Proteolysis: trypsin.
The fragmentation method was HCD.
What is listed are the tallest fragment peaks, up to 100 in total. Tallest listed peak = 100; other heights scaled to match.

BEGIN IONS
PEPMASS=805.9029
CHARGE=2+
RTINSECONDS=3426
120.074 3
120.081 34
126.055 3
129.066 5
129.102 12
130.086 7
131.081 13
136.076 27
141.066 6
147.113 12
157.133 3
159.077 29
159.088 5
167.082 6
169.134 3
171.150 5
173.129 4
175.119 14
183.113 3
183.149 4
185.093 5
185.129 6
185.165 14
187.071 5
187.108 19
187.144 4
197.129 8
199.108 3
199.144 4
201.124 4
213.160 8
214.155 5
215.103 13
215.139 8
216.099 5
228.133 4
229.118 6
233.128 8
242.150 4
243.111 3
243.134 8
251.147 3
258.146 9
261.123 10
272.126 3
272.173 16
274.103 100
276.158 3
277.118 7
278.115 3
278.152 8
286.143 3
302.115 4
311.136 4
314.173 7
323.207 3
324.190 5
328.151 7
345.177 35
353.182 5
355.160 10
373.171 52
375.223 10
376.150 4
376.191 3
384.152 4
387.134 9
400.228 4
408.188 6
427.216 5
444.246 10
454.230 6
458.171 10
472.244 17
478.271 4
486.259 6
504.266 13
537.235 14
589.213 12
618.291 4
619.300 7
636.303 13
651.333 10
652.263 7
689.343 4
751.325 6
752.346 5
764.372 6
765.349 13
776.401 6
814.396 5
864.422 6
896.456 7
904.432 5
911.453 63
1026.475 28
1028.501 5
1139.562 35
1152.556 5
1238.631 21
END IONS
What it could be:
1) SADVVIDPYFEVEK (firm, 99%)
PTMs: none
Molecular formula: C74H111N15O25
Mass error: +2.3 ppm
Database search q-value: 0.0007
Measured neutral mass: 1609.791 Da
Peptide ends: one end was not made by the enzyme
Peaks accounted for: b3+ (274.10); y7+ (911.45); b4+ (373.17); a4+ (345.18); y9+ (1139.56); imm. F (120.08); b2+ (159.08); y8+ (1026.48); imm. Y (136.08); y10+ (1238.63); int(DV-CO) (187.11); b5+ (472.24); int(VI-CO) (185.17); int(PYFE) (537.24); a2+ (131.08); int(PYFEVE) (765.35); int(PYFEV) (636.30); y4+ (504.27); int(DV) (215.10); y1+ (147.11); y1-H2O+ (129.10); b4-H2O+ (355.16); y3+ (375.22); int(PY) (261.12); y5+ (651.33); a5+ (444.25); y2-H2O+ (258.15); int(VI) (213.16); int(PY-CO) (233.13); int(DVV) (314.17); y1-NH3+ (130.09); int(FE) (277.12); b5-H2O+ (454.23); b2-H2O+ (141.07); int(ID) (229.12); y4-H2O+ (486.26); y6+ (814.40); int(VV-CO) (171.15); int(AD) (187.07); int(VV) (199.14); int(ID-CO) (201.12); int(DPY) (376.15); y2+ (276.16)